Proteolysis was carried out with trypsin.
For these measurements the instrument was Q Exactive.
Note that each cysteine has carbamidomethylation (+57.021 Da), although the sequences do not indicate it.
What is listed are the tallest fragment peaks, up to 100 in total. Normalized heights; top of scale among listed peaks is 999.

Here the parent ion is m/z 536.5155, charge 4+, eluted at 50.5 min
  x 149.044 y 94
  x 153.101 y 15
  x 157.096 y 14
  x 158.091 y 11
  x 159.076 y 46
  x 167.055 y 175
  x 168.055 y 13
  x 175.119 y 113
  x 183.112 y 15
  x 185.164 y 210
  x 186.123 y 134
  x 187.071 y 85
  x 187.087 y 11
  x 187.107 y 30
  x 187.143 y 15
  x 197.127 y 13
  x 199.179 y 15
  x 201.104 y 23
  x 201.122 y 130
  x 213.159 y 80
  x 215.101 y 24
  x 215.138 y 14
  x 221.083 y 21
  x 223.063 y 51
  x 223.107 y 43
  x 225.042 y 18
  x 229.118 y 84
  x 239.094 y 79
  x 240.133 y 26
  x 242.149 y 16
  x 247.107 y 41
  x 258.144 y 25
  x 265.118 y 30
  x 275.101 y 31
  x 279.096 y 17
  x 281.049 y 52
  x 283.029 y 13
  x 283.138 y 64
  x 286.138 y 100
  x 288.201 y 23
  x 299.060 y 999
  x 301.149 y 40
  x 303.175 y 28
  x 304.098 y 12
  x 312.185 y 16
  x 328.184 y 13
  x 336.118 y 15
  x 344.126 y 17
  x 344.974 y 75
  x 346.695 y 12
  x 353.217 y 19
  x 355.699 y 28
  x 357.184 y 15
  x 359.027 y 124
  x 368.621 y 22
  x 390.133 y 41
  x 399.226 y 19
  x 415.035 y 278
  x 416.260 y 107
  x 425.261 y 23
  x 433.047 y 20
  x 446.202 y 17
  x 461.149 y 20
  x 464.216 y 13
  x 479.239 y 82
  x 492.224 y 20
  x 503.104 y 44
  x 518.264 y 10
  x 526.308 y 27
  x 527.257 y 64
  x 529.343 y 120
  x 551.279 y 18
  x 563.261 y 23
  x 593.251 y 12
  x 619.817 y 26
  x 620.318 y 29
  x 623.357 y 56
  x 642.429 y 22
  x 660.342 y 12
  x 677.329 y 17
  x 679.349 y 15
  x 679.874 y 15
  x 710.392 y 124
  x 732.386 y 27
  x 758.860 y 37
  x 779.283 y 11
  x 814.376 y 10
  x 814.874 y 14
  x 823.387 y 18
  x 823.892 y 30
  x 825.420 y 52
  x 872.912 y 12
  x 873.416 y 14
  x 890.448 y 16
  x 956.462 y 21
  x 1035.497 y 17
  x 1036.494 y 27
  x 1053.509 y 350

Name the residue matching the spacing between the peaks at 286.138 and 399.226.
Here the gap is 113.088, a match for leucine or isoleucine (L/I) with its residue mass of 113.084.

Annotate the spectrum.
175.119: y1, 288.201: y2, 425.261: y3, 526.308: y4, 623.357: y5, 312.185: y5²⁺, 710.392: y6, 355.699: y6²⁺, 825.420: y7, 956.462: y8, 1053.509: y9, 527.257: y9²⁺, 619.817: y11²⁺, 677.329: y12²⁺, 758.860: y13²⁺, 823.387: y14²⁺, 872.912: y15²⁺, 1036.494: y18²⁺, 187.071: b2, 286.138: b3, 399.226: b4, 158.091: y1-NH3, 303.175: y5-H2O²⁺, 346.695: y6-H2O²⁺, 1035.497: y9-H2O, 814.376: y14-H2O²⁺, 814.874: y14-NH3²⁺, 159.076: a2, 258.144: a3, 301.149: internal DGK, 328.184: internal DVI, 336.118: internal YDG, 344.126: internal PMD, 464.216: internal YDGK, 620.318: y11²⁺ M+1, 823.892: y14²⁺ M+1, 873.416: y15²⁺ M+1

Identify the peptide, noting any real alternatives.
ADVIVEYDGKPMDSPTHLR
Match confidence: very high, 99%

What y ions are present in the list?
y1, y2, y3, y4, y5, y6, y7, y8, y9, y11, y12, y13, y14, y15 and y18.